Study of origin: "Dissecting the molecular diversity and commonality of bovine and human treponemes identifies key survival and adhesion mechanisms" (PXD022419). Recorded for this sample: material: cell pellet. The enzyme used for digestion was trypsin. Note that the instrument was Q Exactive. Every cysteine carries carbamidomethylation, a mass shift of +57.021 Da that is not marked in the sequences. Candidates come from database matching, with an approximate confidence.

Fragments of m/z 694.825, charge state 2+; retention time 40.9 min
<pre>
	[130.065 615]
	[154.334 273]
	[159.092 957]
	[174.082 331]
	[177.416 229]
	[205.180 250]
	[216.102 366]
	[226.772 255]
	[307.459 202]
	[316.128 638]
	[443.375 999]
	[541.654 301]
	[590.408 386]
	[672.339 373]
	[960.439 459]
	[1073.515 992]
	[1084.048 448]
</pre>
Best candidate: WELCQATNPNR, good, 90%
Share of listed intensity explained: 42%
Backbone bonds with an ion: 3 of 10
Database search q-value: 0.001
Precursor neutral mass: 1387.635 Da
Stretches of unproven order: W1-E2, C4-Q5, A6-R11
Peak labels:
159.092: W immonium
316.128: b2+
672.339: y6+
960.439: y8+
1073.515: y9+